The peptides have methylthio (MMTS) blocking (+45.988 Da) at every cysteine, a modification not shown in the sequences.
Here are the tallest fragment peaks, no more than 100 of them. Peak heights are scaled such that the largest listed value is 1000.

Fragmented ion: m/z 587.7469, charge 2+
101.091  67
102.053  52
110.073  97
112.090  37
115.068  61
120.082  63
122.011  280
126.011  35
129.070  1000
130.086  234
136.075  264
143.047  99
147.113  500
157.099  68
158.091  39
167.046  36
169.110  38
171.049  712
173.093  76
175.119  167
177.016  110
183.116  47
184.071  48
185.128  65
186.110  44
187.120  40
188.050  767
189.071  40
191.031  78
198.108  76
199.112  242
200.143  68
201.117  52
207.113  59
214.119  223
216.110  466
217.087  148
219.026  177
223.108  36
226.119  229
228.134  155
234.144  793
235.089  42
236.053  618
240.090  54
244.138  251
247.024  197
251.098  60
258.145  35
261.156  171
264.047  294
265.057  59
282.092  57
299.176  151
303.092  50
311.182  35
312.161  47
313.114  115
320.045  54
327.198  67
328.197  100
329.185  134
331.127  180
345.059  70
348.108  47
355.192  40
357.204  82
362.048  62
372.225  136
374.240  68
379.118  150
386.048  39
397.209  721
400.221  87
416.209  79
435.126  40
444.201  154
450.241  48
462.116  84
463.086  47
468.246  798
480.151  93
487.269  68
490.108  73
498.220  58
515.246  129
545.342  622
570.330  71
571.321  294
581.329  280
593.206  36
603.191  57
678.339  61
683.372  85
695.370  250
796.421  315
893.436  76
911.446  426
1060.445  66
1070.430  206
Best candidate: NCDTNIAYSK
Match probability: 0.99
PTMs: only the fixed ones | Elemental formula: C47H75N13O18S2 | Monoisotopic mass: 1173.4794 Da | Cleavages seen: 9 of 9 | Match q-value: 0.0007 | Neutral mass: 1173.479 Da
Marked peaks: 130.086: y(1)-NH3, 136.075: Imm-Y, 147.113: y(1), 234.144: y(2), 236.053: a(2), 247.024: b(2)-NH3, 264.047: b(2), 313.114: internal DTN-H2O, 331.127: internal DTN, 362.048: b(3)-NH3, 397.209: y(3), 400.221: internal TNIA, 462.116: b(4)-H2O, 468.246: y(4), 581.329: y(5), 695.370: y(6), 796.421: y(7), 893.436: y(8)-H2O, 911.446: y(8), 1060.445: y(9)

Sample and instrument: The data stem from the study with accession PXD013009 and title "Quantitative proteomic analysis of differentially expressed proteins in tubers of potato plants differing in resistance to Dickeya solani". The sample analysed here came from Solanum tuberosum. The sample: material: tuber tissue. Digestion of the proteins employed trypsin. What were the spectra measured on? Q Exactive.